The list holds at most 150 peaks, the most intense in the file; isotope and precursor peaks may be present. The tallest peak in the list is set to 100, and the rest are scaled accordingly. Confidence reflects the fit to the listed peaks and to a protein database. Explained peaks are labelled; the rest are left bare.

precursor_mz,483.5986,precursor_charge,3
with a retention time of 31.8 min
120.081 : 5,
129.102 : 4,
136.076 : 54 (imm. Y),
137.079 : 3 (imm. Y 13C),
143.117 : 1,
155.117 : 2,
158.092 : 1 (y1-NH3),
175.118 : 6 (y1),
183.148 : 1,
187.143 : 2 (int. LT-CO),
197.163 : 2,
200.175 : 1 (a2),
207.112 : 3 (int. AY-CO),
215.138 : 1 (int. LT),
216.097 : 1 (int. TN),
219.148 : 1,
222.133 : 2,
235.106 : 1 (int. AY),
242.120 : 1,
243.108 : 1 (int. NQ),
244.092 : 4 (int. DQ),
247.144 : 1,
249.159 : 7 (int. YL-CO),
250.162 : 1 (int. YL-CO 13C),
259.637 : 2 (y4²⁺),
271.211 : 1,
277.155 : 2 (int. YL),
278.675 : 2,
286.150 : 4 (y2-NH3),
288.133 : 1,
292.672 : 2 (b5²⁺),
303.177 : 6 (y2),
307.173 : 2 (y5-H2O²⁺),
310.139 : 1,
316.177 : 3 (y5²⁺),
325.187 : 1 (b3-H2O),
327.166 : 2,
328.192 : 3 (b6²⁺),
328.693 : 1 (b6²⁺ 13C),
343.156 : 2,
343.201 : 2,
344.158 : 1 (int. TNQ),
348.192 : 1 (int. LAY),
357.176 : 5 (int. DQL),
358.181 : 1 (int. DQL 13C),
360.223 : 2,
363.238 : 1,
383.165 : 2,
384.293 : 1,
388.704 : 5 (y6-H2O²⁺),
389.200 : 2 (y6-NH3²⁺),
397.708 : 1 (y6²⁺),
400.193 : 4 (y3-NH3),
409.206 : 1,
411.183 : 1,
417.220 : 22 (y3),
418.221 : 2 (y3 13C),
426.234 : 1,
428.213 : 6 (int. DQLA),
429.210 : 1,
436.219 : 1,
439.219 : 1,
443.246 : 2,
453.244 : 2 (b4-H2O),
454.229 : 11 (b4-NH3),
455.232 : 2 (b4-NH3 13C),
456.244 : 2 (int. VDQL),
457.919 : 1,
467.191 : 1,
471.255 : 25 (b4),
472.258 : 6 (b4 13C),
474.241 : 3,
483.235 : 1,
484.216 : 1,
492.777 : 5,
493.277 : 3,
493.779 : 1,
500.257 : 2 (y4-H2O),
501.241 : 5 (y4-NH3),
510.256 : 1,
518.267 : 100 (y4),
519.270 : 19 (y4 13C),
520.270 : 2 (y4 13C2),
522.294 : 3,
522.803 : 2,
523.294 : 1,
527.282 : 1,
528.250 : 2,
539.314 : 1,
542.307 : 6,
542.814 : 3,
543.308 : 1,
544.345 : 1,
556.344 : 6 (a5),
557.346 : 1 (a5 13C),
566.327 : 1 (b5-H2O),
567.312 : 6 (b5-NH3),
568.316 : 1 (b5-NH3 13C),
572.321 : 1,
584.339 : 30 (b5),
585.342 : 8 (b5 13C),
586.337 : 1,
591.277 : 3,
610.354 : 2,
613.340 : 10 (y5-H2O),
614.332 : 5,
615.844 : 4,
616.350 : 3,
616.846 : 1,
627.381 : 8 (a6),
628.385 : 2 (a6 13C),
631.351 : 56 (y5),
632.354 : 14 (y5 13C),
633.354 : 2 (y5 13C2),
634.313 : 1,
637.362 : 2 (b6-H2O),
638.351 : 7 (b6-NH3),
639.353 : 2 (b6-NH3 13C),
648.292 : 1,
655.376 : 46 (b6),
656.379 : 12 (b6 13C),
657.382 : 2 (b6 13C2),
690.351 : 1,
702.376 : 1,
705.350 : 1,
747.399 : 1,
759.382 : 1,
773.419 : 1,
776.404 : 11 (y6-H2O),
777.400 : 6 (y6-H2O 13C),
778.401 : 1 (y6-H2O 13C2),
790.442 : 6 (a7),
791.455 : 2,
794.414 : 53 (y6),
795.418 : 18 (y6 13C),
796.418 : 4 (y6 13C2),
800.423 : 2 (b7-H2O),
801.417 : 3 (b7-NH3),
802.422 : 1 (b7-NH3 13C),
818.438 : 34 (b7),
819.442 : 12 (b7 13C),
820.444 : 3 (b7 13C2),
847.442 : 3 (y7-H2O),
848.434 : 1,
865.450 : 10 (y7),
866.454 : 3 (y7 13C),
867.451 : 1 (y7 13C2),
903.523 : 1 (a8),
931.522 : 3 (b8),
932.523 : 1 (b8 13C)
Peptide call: KVDQLAYLTNQR (prob. 0.99)
Calculated mass: 1447.7783 Da

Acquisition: Protease: trypsin. Which instrument and fragmentation? LTQ Orbitrap Elite and HCD.